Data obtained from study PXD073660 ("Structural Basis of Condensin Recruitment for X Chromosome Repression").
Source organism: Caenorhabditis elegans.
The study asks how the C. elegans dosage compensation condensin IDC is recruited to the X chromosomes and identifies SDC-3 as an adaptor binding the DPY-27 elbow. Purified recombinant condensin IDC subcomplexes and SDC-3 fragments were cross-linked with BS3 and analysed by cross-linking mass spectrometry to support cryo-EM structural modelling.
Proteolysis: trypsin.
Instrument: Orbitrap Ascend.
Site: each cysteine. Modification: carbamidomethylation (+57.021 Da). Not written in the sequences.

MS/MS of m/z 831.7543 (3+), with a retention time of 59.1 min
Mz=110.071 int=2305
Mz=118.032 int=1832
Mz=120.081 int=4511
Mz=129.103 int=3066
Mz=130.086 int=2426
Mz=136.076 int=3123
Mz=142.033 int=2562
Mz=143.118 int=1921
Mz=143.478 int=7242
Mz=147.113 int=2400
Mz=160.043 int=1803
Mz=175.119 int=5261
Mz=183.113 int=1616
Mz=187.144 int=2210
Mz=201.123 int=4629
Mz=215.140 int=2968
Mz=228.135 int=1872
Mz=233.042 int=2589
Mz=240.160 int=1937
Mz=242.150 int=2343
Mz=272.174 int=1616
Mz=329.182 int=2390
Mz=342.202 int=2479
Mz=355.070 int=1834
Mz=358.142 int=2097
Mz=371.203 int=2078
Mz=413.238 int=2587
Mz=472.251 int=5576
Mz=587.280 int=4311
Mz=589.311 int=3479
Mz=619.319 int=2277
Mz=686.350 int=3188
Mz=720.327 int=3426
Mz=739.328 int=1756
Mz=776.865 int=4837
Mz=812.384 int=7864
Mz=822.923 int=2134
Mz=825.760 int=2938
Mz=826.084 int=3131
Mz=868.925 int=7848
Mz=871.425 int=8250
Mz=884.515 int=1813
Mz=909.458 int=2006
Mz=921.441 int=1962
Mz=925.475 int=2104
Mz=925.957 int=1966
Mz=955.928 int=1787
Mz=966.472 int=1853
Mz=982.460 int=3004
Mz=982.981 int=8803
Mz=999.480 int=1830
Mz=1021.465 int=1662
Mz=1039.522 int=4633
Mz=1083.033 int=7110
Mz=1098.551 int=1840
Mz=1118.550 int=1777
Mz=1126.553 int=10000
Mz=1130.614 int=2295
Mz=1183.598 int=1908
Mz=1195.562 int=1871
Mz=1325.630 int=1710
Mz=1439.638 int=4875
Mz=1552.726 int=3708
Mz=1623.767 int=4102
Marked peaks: y21++ at 1126.553 | y18++ at 982.981 | y8 at 871.425 | y15++ at 812.384 | y16++ at 868.925 | y20++ at 1083.033 | y13 at 1439.638 | y14++ at 776.865 | y19++ at 1039.522 | internal-LS at 201.123 | y5 at 587.280 | y15 at 1623.767 | y14 at 1552.726 | y13++ at 720.327 | y6 at 686.350 | parent-NH3+++ at 826.084 | y1-H2O at 129.103 | y9-NH3 at 982.460 | parent-H2O+++ at 825.760 | internal-DLLA at 413.238 | internal-IDL at 342.202 | y1-NH3 at 130.086 | y1 at 147.113 | b4 at 329.182 | b3 at 242.150 | immonium H at 110.071 | y17++ at 925.475 | y3 at 371.203 | internal-VQ at 228.135 | y11 at 1195.562 | y10 at 1098.551 | y9 at 999.480 | internal-LS-H2O at 183.113
Peptide call: AGLSSIDLLALDED(-h2o)VQGQVSESHK
Confidence: more likely than not, 70%
Close rivals: AGLSSIDLLALD(-h2o)EDVQGQVSESHK (less likely, 10%); AGLSSIDLLALDE(-h2o)DVQGQVSESHK (less likely, 10%)
Source protein: Zinc finger protein sdc-3 (sdc-3, P34706)